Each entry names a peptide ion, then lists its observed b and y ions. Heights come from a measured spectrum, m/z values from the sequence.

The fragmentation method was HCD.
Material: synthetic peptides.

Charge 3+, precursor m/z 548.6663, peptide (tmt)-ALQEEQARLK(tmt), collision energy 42
245.184	1	y(2)^2
301.207	79	b(1)
323.234	6	y(3)^2
358.753	9	y(4)^2
376.276	100	y(1)
414.291	82	b(2)
422.782	43	y(5)^2
487.303	38	y(6)^2
489.360	78	y(2)
542.350	72	b(3)
551.825	9	y(7)^2
578.320	18	b(8)^2
615.854	17	y(8)^2
634.862	3	b(9)^2
645.461	3	y(3)
671.393	58	b(4)
672.396	51	y(9)^2
716.498	4	y(4)
800.435	33	b(5)
844.557	4	y(5)
928.494	9	b(6)
973.599	4	y(6)
999.531	6	b(7)
1102.642	6	y(7)
1230.700	4	y(8)

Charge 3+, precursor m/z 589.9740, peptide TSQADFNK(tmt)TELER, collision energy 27
189.087	12	b(2)
559.822	25	y(7)^2
633.356	38	y(8)^2
690.870	62	y(9)^2
726.388	100	y(10)^2
790.418	50	y(11)^2

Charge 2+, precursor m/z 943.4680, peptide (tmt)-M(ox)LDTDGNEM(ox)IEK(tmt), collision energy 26
376.276	62	y(1)
377.206	24	b(1)
490.290	12	b(2)
505.318	34	y(2)
605.317	76	b(3)
618.402	14	y(3)
706.364	9	b(4)
765.438	14	y(4)
821.391	95	b(5)
894.480	11	y(5)
1065.545	100	y(7)
1121.498	15	b(8)
1180.572	12	y(8)
1268.534	7	b(9)
1281.619	58	y(9)
1381.618	11	b(10)
1396.646	15	y(10)
1509.730	16	y(11)
1510.660	18	b(11)

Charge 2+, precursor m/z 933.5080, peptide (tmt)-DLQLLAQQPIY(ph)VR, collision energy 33
175.119	44	y(1)
274.187	12	y(2)
345.197	78	b(1)
458.281	48	b(2)
517.217	17	y(3)
586.340	91	b(3)
630.301	2	y(4)
699.424	80	b(4)
727.354	100	y(5)
812.508	85	b(5)
855.412	6	y(6)
883.545	53	b(6)
1011.604	44	b(7)
1054.508	60	y(8)
1139.662	54	b(8)
1167.592	37	y(9)
1280.676	26	y(10)
1408.735	4	y(11)
1521.819	16	y(12)
1592.829	4	b(11)
1691.897	6	b(12)

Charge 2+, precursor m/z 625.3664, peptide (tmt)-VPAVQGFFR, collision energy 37
175.119	14	y(1)
322.187	2	y(2)
329.239	43	b(1)
461.251	2	y(8)^2
497.328	9	b(3)
526.277	4	y(4)
596.397	8	b(4)
654.336	4	y(5)
724.456	4	b(5)
753.404	4	y(6)
781.477	10	b(6)
824.441	5	y(7)
921.494	100	y(8)
928.545	4	b(7)